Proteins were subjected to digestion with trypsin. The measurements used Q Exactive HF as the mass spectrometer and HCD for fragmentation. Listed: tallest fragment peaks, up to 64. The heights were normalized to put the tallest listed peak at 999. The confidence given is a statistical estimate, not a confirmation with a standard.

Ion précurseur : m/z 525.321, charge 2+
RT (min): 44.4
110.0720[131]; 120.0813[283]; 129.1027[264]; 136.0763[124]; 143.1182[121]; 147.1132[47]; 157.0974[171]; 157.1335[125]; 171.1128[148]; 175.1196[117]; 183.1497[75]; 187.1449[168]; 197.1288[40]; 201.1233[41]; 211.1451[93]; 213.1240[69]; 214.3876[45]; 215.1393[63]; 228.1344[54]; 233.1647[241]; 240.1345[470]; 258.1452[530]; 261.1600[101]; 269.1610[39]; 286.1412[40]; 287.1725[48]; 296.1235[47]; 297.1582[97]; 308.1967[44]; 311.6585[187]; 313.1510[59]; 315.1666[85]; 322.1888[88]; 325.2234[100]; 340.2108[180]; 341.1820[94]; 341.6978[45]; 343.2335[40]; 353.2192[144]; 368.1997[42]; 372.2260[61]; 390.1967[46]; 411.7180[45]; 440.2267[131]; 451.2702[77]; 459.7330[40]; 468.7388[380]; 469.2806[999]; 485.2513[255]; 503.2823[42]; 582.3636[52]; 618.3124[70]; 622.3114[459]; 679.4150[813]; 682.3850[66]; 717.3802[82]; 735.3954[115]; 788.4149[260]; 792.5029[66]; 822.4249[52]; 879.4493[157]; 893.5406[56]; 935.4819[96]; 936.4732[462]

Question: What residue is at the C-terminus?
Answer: K, lysine.

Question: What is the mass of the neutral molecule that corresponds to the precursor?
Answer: 1048.627 Da, where the mass equals 2 times (m/z − 1.00728).

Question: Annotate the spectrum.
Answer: 469.2806 y5, 679.4150 y7, 258.1452 b3, 240.1345 b3-18, 129.1027 a2, 340.2108 y7^2+, 157.0974 b2, 353.2192 b4-18, 792.5029 y8, 372.2260 y4, 893.5406 y9, 582.3636 y6, 147.1132 y1, 308.1967 int. PLP

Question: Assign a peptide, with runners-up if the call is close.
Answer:
#1 GVTLPLPPAGK | 99%
Likely interfering peptide: IFAVDINEK [z=2] - 261.1600 b2, 390.1967 y3, 503.2823 y4, 618.3124 y5, 717.3802 y6, 788.4149 y7, 935.4819 y8